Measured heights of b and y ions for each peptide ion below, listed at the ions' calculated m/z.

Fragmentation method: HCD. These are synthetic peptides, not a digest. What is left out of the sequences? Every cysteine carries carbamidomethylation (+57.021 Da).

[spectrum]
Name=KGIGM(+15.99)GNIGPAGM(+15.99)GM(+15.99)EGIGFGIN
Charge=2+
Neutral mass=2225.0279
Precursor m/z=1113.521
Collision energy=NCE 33
133.061[17] <y1>, 186.124[7] <b2>, 246.145[12] <y2>, 299.208[18] <b3>,
303.166[8] <y3>, 356.229[6] <b4>, 450.235[10] <y4>, 503.265[12] <b5>,
506.766[3] <b11^2>, 507.256[8] <y5>, 535.277[5] <b12^2>, 560.286[9] <b6>,
620.340[4] <y6>, 637.305[12] <b14^2>, 674.329[34] <b7>, 710.823[12] <b15^2>,
775.344[11] <b16^2>, 787.413[83] <b8>, 803.855[13] <b17^2>, 844.435[57] <b9>,
860.397[4] <b18^2>, 941.487[6] <b10>, 1012.524[100] <b11>, 1069.546[25] <b12>,
1216.581[13] <b13>, 1273.603[5] <b14>

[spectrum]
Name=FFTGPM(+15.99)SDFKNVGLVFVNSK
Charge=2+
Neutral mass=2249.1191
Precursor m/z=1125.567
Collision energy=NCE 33
147.113[18] <y1>, 234.145[44] <y2>, 295.144[36] <b2>, 348.188[100] <y3>,
396.192[6] <b3>, 447.256[55] <y4>, 594.325[91] <y5>, 693.393[39] <y6>,
806.477[6] <y7>, 863.499[58] <y8>, 899.464[23] <y16^2>, 927.975[31] <y17^2>,
962.567[19] <y9>, 978.498[45] <y18^2>, 1052.033[7] <y19^2>, 1204.705[17] <y11>,
1351.773[20] <y12>, 1466.800[7] <y13>, 1553.832[8] <y14>

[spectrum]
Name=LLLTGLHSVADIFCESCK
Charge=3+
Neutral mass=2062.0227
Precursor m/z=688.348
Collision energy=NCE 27
147.113[1] <y1>, 227.175[23] <b2>, 307.143[2] <y2>, 340.259[2] <b3>,
342.128[2] <y5^2>, 394.175[5] <y3>, 415.662[6] <y6^2>, 441.307[1] <b4>,
467.790[1] <b9^2>, 472.204[1] <y7^2>, 503.308[1] <b10^2>, 523.218[4] <y4>,
560.822[5] <b11^2>, 617.364[1] <b12^2>, 683.249[14] <y5>, 726.816[7] <y12^2>,
748.472[1] <b7>, 783.358[1] <y13^2>, 811.869[8] <y14^2>, 830.317[18] <y6>,
835.504[1] <b8>, 862.393[28] <y15^2>, 918.935[100] <y16^2>, 934.572[1] <b9>,
943.401[4] <y7>, 975.477[18] <y17^2>, 1005.609[1] <b10>, 1058.428[5] <y8>,
1120.636[12] <b11>, 1129.465[8] <y9>, 1228.534[3] <y10>, 1233.720[5] <b12>,
1315.566[6] <y11>, 1380.789[1] <b13>, 1452.625[2] <y12>

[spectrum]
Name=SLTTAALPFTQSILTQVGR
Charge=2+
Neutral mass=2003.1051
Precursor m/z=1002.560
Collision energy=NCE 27
175.119[1] <y1>, 201.123[2] <b2>, 232.140[3] <y2>, 302.171[2] <b3>,
331.209[2] <y3>, 459.267[2] <y4>, 474.256[4] <b5>, 545.293[14] <b6>,
560.315[4] <y5>, 658.377[6] <b7>, 673.399[4] <y6>, 673.875[7] <y12^2>,
730.417[3] <y13^2>, 786.483[1] <y7>, 873.515[4] <y8>, 1001.574[3] <y9>,
1102.621[3] <y10>, 1249.690[2] <y11>, 1346.743[100] <y12>, 1459.827[11] <y13>,
1530.864[8] <y14>, 1601.901[2] <y15>

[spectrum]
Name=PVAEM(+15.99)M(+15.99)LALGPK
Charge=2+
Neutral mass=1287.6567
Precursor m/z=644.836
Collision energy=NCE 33
147.113[56] <y1>, 197.128[100] <b2>, 244.166[38] <y2>, 268.166[45] <b3>,
301.187[64] <y3>, 397.208[11] <b4>, 414.271[16] <y4>, 485.308[24] <y5>,
511.256[7] <y9^2>, 544.244[8] <b5>, 596.309[10] <y11^2>, 598.392[12] <y6>,
892.463[20] <y8>, 1021.506[20] <y9>, 1045.506[11] <b10>, 1092.543[54] <y10>,
1191.611[10] <y11>

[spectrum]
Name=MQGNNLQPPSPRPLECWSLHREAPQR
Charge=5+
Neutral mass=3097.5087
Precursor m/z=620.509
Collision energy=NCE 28
175.119[3] <y1>, 260.106[8] <b2>, 317.128[1] <b3>, 365.200[1] <y9^3>,
431.171[2] <b4>, 447.239[2] <y7^2>, 471.267[1] <y4>, 480.570[2] <y11^3>,
503.781[3] <y8^2>, 545.214[26] <b5>, 547.297[10] <y9^2>, 600.310[1] <y5>,
640.336[6] <y10^2>, 658.298[9] <b6>, 678.015[6] <y16^3>, 707.025[1] <y17^3>,
709.354[1] <b13^2>, 720.352[5] <y11^2>, 739.376[23] <y18^3>, 771.727[100] <y19^3>,
786.356[2] <b7>, 814.413[9] <y20^3>, 852.108[1] <y21^3>

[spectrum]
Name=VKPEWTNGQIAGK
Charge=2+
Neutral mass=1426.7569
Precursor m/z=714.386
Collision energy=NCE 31
147.113[4] <y1>, 204.134[11] <y2>, 228.171[16] <b2>, 275.171[14] <y3>,
388.255[6] <y4>, 487.756[2] <y9^2>, 516.314[2] <y5>, 573.336[8] <y6>,
600.804[100] <y11^2>, 664.852[17] <y12^2>, 687.378[10] <y7>, 788.426[17] <y8>,
974.505[34] <y9>, 1040.516[2] <b9>, 1103.548[12] <y10>, 1153.600[2] <b10>,
1200.601[78] <y11>, 1224.637[1] <b11>

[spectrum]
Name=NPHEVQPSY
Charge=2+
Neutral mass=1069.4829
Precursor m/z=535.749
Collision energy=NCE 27
182.081[26] <y1>, 212.103[2] <b2>, 269.113[15] <y2>, 289.140[1] <b5^2>,
349.162[6] <b3>, 353.169[17] <b6^2>, 366.166[100] <y3>, 401.696[12] <b7^2>,
445.212[9] <b8^2>, 478.204[8] <b4>, 577.273[20] <b5>, 705.331[89] <b6>,
802.384[1] <b7>, 859.394[2] <y7>, 889.416[10] <b8>

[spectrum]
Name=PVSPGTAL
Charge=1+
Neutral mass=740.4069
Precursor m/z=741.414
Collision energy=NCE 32
132.102[1] <y1>, 197.128[11] <b2>, 203.139[5] <y2>, 284.160[21] <b3>,
304.187[6] <y3>, 361.208[3] <y4>, 381.213[2] <b4>, 438.235[3] <b5>,
458.261[100] <y5>, 539.282[4] <b6>, 545.293[28] <y6>, 610.320[5] <b7>

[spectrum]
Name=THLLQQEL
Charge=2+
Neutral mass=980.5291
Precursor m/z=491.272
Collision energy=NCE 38
132.102[27] <y1>, 233.145[1] <b4^2>, 239.114[75] <b2>, 261.145[1] <y2>,
297.174[6] <b5^2>, 352.198[100] <b3>, 361.203[1] <b6^2>, 389.203[1] <y3>,
425.725[1] <b7^2>, 465.282[36] <b4>, 593.341[14] <b5>, 630.346[1] <y5>,
721.399[4] <b6>, 850.442[1] <b7>

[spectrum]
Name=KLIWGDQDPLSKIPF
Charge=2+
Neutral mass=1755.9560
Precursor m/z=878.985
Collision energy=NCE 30
166.086[2] <y1>, 242.186[3] <b2>, 263.139[100] <y2>, 355.270[12] <b3>,
376.223[7] <y3>, 478.745[2] <b8^2>, 504.318[1] <y4>, 527.272[6] <b9^2>,
541.350[6] <b4>, 583.814[1] <b10^2>, 591.350[1] <y5>, 598.371[2] <b5>,
627.330[3] <b11^2>, 691.377[7] <b12^2>, 713.398[5] <b6>, 747.919[53] <b13^2>,
796.446[4] <b14^2>, 801.487[3] <y7>, 841.457[4] <b7>, 956.484[32] <b8>,
1053.536[2] <b9>, 1166.620[20] <b10>, 1216.621[1] <y11>, 1253.652[21] <b11>,
1381.747[8] <b12>, 1402.700[1] <y12>, 1494.832[10] <b13>

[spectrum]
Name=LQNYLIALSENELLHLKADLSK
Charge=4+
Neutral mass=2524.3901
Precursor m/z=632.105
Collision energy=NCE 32
147.113[6] <y1>, 234.145[10] <y2>, 242.150[9] <b2>, 347.229[10] <y3>,
356.193[6] <b3>, 456.269[6] <y8^2>, 462.256[3] <y4>, 519.256[19] <b4>,
533.293[10] <y5>, 569.353[7] <y10^2>, 632.340[44] <b5>, 633.874[7] <y11^2>,
661.388[5] <y6>, 690.896[30] <y12^2>, 745.424[15] <b6>, 755.417[25] <y13^2>,
774.472[7] <y7>, 798.933[100] <y14^2>, 816.461[13] <b7>, 855.475[41] <y15^2>,
890.994[40] <y16^2>, 911.531[13] <y8>, 947.536[9] <y17^2>, 1024.615[7] <y9>,
1137.699[4] <y10>